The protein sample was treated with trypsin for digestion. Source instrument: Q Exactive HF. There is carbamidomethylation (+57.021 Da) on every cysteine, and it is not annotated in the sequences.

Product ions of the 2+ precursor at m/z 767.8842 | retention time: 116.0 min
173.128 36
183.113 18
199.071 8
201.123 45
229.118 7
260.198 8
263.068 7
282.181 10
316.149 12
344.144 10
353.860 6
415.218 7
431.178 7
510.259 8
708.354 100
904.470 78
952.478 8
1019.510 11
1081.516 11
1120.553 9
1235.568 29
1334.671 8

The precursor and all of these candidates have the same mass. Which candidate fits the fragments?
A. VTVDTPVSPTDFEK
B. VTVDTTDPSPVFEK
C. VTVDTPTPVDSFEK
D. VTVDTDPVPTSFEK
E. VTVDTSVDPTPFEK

Option D, VTVDTDPVPTSFEK.

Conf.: 99%
Identified fragments: y4 at 510.259 | y6 at 708.354 | y8 at 904.470 | y9 at 1019.510 | y10 at 1120.553 | y11 at 1235.568 | y12 at 1334.671 | b2 at 201.123 | b4 at 415.218 | b2-H2O at 183.113 | b3-H2O at 282.181 | a2 at 173.128 | int(TVD) at 316.149 | int(VDTD) at 431.178